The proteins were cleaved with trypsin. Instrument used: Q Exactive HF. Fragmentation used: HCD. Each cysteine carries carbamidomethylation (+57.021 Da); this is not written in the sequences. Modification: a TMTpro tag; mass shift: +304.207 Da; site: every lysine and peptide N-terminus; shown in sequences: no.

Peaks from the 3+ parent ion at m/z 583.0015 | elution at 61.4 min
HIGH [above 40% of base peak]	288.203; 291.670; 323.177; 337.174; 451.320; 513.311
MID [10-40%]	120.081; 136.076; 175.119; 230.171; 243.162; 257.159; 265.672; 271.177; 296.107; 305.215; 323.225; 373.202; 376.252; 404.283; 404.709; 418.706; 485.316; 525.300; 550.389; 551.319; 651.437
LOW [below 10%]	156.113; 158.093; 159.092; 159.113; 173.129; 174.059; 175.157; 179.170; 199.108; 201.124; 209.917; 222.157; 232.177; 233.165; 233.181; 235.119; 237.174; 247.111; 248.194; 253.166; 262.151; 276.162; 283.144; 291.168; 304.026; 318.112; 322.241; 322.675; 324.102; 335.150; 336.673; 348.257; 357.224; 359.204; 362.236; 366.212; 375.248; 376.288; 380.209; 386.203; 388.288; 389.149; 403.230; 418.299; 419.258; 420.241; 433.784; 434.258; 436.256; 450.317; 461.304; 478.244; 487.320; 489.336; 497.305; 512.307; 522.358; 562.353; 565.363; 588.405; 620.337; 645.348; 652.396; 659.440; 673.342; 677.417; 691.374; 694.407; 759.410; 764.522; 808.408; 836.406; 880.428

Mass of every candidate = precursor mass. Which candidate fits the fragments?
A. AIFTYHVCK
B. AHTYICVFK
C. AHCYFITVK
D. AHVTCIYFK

Pick C, AHCYFITVK.

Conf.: 0.99
Peak identities:
451.320: y1
550.389: y2
651.437: y3
764.522: y4
376.252: b1
513.311: b2
257.159: b2++
673.342: b3
337.174: b3++
836.406: b4
418.706: b4++
348.257: a1
485.316: a2
645.348: a3
808.408: a4
120.081: Imm-F
136.076: Imm-Y
305.215: intact tag